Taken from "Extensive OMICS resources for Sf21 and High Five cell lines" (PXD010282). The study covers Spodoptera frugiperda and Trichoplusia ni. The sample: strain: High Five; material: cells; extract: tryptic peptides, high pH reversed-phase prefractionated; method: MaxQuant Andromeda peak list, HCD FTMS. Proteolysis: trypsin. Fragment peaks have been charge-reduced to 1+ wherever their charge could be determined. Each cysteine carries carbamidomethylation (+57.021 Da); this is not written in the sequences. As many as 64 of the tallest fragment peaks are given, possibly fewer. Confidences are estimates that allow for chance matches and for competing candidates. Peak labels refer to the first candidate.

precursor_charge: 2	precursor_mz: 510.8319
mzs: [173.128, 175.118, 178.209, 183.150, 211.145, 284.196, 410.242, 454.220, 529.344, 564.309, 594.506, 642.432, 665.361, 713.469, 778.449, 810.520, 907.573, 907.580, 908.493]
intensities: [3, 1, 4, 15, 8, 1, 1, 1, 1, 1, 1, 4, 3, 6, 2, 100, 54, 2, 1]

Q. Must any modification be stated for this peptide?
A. No, none.

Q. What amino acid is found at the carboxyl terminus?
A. The residue is arginine (R).

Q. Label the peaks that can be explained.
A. 175.118 [y1], 529.344 [y4], 642.432 [y5], 713.469 [y6], 810.520 [y7], 907.573 [y8], 211.145 [b2], 183.150 [a2], 410.242 [PALQ internal]

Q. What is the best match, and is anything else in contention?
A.
1. LPPALQLLR [0.99]

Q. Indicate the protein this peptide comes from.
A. EIF-2-alpha kinase activator GCN1 (LOC113504678, A0A7E5WRW0, Trichoplusia ni), residues 892 to 900.